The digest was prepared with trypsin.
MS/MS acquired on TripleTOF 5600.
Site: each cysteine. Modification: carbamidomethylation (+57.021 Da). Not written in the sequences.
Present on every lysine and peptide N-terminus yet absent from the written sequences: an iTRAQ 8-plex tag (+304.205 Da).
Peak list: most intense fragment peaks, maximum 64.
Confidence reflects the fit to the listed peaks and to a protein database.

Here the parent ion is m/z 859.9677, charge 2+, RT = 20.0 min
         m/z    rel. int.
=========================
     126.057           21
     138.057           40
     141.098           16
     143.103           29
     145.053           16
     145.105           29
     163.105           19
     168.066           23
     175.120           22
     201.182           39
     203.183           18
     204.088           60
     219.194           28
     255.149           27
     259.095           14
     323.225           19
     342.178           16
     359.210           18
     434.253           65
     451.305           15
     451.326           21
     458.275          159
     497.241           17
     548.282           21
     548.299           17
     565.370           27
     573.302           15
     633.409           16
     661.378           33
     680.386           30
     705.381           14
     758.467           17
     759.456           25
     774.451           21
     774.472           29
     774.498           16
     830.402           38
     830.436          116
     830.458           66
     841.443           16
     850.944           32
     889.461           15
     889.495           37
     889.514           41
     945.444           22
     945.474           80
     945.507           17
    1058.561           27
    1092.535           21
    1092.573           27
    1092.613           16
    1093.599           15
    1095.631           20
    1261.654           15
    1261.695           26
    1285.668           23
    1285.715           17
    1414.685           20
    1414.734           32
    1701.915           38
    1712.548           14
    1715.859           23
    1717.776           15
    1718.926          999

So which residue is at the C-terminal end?
R = arginine.

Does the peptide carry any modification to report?
Yes, it is modified: deamidation on N5.

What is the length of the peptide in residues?
It contains 13 residues.

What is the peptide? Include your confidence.
* ENLLN(deam)SVADVSPR (confidence 99%)

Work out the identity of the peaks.
  175.120 y1
  255.149 y2-NH3
  342.178 y3-NH3
  359.210 y3
  434.253 b1
  458.275 y4
  548.299 b2
  573.302 y5
  661.378 b3
  774.472 b4
  830.436 y8
  850.944 precursor-H2O++
  889.495 b5
  945.474 y9
  1058.561 y10
  1261.654 b9
  1285.668 y12
  1718.926 precursor

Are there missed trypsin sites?
No missed cleavages.